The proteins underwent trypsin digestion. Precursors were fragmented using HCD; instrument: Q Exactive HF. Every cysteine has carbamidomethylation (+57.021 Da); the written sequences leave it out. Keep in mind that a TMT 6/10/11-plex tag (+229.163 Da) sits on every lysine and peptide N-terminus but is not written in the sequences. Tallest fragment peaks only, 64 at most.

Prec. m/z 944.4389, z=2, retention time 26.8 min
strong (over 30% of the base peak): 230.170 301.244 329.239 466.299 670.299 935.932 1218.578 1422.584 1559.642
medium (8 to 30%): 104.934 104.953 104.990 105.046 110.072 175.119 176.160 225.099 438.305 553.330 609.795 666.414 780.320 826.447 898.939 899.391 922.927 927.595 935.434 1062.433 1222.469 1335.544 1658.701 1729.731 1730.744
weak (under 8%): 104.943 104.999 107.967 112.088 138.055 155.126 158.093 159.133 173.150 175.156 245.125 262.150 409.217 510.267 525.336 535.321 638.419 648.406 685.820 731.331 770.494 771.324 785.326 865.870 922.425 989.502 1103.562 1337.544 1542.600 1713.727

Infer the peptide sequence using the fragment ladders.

The precursor at m/z 944.4389 with charge 2+ has a neutral mass of 1886.863 Da.

y ions read from the C-terminal end; the starting point is water plus a proton (19.018):
y1 175.119: +156.101 = R
y2 262.150: +87.031 = S
y3 409.217: +147.067 = F
y4 510.267: +101.050 = T
y5 670.299: +160.032 = C(+57.02)
y6 785.326: +115.027 = D
y8 1062.433: +277.107 = tentatively N + Y, order unknown
y9 1222.469: +160.036 = C(+57.02)
y10 1335.544: +113.075 = L/I
y11 1422.584: +87.040 = S
y12 1559.642: +137.058 = H
From the end of the y ladder to the whole peptide (MH+): 328.23 = V with the terminal +229.16

The b series is read from the N-terminus and starts from a proton (1.007):
b1 329.239: +328.232 = V with the terminal +229.16
b2 466.299: +137.060 = H
b3 553.330: +87.031 = S
b4 666.414: +113.084 = L/I
b5 826.447: +160.033 = C(+57.02)
b6 989.502: +163.055 = Y
b7 1103.562: +114.060 = N
b8 1218.578: +115.016 = D

The peptide assignment is VHSLCYNDCTFSR, for which the calculated mass is 1886.861 Da. These steps cannot tell L from I.

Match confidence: 0.99
Identified fragments:
175.119	y1 +R
262.150	y2 +S
409.217	y3 +F
510.267	y4 +T
670.299	y5 +C
785.326	y6 +D
1062.433	y8 +YN
1222.469	y9 +C
1335.544	y10 +L
1422.584	y11 +S
1559.642	y12 +H
780.320	y12^2+
329.239	b1 +V
466.299	b2 +H
553.330	b3 +S
666.414	b4 +L
826.447	b5 +C
989.502	b6 +Y
1103.562	b7 +N
1218.578	b8 +D
609.795	b8^2+
158.093	y1-17
245.125	y2-17
1542.600	y12-17
771.324	y12-18^2+
535.321	b3-18
648.406	b4-18
731.331	b10-18^2+
301.244	a1
438.305	a2
525.336	a3
638.419	a4
935.434	parent-18^2+
935.932	parent-17^2+
225.099	internal-HS
110.072	immonium H
112.088	immonium R-17
230.170	tag ion